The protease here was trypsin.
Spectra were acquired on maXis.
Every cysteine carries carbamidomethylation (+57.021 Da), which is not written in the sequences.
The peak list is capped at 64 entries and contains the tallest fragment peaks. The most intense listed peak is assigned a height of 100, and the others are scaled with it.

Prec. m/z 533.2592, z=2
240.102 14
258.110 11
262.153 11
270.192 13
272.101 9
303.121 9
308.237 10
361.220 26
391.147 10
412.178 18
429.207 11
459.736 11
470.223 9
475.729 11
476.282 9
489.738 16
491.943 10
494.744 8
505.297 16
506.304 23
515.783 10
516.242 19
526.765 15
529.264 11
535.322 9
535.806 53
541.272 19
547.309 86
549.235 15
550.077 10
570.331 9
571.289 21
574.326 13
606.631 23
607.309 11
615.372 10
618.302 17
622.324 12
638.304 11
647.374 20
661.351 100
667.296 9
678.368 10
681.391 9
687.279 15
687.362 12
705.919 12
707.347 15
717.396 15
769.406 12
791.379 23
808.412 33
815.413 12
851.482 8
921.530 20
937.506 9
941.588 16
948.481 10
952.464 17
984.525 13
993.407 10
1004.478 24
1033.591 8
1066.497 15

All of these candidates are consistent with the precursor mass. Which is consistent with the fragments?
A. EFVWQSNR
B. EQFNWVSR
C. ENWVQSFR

B, which is EQFNWVSR. Matched b and y ions by option: 0 for A, 6 for B and 0 for C.

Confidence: very high, 99%
Marked peaks:
240.102: b2-18
258.110: b2
262.153: y2
361.220: y3
459.736: y7-18^2
547.309: y4
661.351: y5
687.279: b5-18
791.379: y6-17
808.412: y6